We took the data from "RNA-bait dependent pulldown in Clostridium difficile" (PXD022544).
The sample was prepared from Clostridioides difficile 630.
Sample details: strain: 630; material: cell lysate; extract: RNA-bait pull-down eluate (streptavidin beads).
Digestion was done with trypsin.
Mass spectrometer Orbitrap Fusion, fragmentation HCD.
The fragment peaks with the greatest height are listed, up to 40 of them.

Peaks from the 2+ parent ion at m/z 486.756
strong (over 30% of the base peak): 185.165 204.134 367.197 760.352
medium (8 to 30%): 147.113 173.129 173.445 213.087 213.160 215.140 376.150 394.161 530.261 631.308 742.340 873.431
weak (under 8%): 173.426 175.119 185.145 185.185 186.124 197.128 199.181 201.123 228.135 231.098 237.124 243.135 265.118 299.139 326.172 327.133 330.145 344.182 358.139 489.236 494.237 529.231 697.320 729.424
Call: VIETYYGK - confident, 99%
PTMs: none; Formula: C46H69N9O14; Monoisotopic mass: 971.4964 Da; Explained intensity: 84%; Backbone bonds with an ion: 7 of 7; Measured neutral mass: 971.497 Da; Order not shown by the fragments: none
Peak assignments: [(147.113, "y1"), (185.165, "a2"), (186.124, "y2-H2O"), (204.134, "y2"), (213.087, "int(ET-H2O)"), (213.160, "b2"), (215.140, "int(IE-CO)"), (231.098, "int(ET)"), (237.124, "int(TY-CO)"), (243.135, "int(IE)"), (265.118, "int(TY)"), (299.139, "int(YY-CO)"), (326.172, "int(IET-H2O)"), (327.133, "int(YY)"), (344.182, "int(IET)"), (367.197, "y3"), (376.150, "int(ETY-H2O)"), (394.161, "int(ETY)"), (530.261, "y4"), (631.308, "y5"), (742.340, "y6-H2O"), (760.352, "y6"), (873.431, "y7")]